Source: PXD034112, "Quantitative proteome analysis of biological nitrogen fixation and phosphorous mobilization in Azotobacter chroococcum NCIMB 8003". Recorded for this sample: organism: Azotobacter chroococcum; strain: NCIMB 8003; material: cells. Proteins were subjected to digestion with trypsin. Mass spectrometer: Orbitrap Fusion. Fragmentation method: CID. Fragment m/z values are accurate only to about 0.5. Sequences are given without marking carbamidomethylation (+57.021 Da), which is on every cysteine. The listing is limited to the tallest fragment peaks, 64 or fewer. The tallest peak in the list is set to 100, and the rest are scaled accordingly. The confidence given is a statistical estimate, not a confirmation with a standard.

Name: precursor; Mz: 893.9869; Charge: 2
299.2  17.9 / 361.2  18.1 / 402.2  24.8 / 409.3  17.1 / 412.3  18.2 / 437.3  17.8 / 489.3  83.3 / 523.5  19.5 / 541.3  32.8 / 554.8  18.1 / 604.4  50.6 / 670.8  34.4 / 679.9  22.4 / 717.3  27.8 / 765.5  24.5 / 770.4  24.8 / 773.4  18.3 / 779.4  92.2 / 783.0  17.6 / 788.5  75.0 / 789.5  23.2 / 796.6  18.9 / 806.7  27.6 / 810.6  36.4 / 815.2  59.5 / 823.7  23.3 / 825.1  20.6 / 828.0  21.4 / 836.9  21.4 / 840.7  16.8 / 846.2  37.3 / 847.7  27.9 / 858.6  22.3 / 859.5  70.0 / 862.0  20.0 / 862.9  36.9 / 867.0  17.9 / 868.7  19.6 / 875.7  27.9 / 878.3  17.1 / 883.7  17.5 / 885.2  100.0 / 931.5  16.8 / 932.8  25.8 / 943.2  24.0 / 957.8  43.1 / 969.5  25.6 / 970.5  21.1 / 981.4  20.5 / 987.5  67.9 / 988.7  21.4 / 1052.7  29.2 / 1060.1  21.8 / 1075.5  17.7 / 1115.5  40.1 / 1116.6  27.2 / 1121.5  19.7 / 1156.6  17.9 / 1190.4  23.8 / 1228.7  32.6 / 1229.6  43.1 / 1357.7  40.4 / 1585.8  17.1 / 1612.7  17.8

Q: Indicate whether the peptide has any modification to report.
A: None to report.

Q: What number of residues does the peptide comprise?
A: The peptide is 16 residues long.

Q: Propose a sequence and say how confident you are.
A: SAGTLELQQAAIDKWR [99%]

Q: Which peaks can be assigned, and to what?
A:
b(4)-H2O: 299.2
y(2): 361.2
a(5): 402.2
y(3): 489.3
b(6)-H2O: 541.3
y(4): 604.4
y(11)++: 679.9
y(5): 717.3
y(6)-H2O: 770.4
y(6): 788.5
y(6) 13C: 789.5
y(14)++: 815.2
y(7): 859.5
precursor-H2O++: 885.2
y(8)-H2O: 969.5
y(8): 987.5
y(9): 1115.5
y(9) 13C: 1116.6
y(10): 1228.7
y(11): 1357.7
b(15): 1612.7